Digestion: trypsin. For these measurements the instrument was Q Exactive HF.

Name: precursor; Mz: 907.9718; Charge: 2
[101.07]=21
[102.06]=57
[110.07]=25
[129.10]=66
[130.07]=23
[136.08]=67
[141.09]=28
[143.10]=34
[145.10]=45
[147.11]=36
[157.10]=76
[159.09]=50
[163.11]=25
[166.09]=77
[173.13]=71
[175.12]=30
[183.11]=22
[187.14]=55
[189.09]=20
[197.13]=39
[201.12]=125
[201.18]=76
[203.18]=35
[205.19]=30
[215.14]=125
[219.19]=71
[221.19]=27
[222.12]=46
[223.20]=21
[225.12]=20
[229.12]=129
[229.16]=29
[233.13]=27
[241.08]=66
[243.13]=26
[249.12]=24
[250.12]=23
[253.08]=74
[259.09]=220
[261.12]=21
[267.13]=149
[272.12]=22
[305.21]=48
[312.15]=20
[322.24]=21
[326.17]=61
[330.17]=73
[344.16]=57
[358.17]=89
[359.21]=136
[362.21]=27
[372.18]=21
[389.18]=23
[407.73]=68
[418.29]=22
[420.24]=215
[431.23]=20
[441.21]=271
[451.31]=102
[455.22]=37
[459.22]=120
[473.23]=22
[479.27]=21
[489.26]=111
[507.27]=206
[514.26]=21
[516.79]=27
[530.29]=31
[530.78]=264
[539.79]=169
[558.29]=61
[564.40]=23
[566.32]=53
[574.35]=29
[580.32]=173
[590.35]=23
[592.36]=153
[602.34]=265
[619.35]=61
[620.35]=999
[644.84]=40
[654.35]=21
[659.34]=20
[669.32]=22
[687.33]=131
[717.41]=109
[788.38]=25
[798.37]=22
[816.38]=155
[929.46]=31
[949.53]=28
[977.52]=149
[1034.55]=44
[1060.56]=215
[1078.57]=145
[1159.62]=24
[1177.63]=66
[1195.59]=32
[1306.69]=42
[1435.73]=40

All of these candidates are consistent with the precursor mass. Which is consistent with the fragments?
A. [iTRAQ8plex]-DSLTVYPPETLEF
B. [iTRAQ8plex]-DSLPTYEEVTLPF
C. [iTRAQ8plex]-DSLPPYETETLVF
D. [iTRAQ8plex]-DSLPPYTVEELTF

The answer is D. Compare the matched b and y ions: 7 for A, 6 for B, 7 for C and 12 for D.

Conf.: confident
Peak annotations: b(3) = 620.35, b(3)-H2O = 602.34, internal EE = 259.09, b(1) = 420.24, b(7)-H2O = 1060.56, b(2) = 507.27, a(3) = 592.36, y(2) = 267.13, b(6) = 977.52, b(7) = 1078.57, internal PPYTVE = 687.33, internal VE = 229.12, internal LT = 215.14, internal SL = 201.12, internal PPYT = 459.22, b(2)-H2O = 489.26, b(4) = 717.41, y(1) = 166.09, internal TVE = 330.17, internal SL-CO = 173.13, Imm-Y = 136.08, b(8) = 1177.63, internal EE-H2O = 241.08, internal PPYTV = 558.29, Imm-E = 102.06, internal LT-CO = 187.14, tag ion = 305.21, b(9) = 1306.69, b(10) = 1435.73, internal LT-H2O = 197.13, y(10) = 1195.59, a(6) = 949.53, y(3)-H2O = 362.21, internal PY-CO = 233.13, internal EL = 243.13, b(8)-H2O = 1159.62, y(2)-H2O = 249.12, internal SL-H2O = 183.11, internal PY = 261.12, internal EEL = 372.18, a(2) = 479.27, internal EL-H2O = 225.12, internal TVE-H2O = 312.15